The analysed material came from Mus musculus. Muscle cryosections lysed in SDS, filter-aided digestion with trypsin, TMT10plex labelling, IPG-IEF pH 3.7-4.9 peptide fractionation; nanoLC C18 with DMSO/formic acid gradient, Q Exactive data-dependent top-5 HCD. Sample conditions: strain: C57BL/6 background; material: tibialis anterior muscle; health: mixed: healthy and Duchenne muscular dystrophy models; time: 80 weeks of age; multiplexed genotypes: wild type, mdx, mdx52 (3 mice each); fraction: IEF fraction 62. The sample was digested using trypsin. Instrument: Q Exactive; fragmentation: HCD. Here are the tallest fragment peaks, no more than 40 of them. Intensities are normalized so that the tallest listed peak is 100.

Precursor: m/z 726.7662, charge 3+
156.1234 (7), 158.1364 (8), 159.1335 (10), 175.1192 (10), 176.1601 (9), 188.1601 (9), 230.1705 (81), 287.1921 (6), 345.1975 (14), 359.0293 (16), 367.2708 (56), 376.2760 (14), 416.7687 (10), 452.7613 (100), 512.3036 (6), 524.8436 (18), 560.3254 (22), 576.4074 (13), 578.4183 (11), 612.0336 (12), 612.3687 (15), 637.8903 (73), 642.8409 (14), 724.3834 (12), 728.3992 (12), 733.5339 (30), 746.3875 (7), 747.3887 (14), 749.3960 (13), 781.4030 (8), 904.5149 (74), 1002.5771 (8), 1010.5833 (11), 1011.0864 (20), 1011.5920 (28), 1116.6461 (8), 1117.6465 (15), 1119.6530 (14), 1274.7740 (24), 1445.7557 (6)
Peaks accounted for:
230.1705: tag ion
345.1975: b1
367.2708: y2^2
376.2760: y1
452.7613: b4^2
524.8436: y5^2
560.3254: internal SK[+229.1629]D
612.0336: y10^3
612.3687: y10^3+i
637.8903: y7^2
733.5339: y2
904.5149: b4
1274.7740: y7
1445.7557: b9
First choice: [+229.1629]-DSK[+229.1629]DPESLDK[+229.1629]K[+229.1629] (near certain)
Modifications: a TMT 6/10/11-plex tag on the N-terminus, a TMT 6/10/11-plex tag on K3, a TMT 6/10/11-plex tag on K10 and a TMT 6/10/11-plex tag on K11
Calculated monoisotopic mass: 2177.2715 Da
Cleavages seen: 5 of 10
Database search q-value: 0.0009
Species: Mus musculus
Precursor neutral mass: 2177.277 Da
Order not shown by the fragments: S2-D4, P5-E6, S7-D9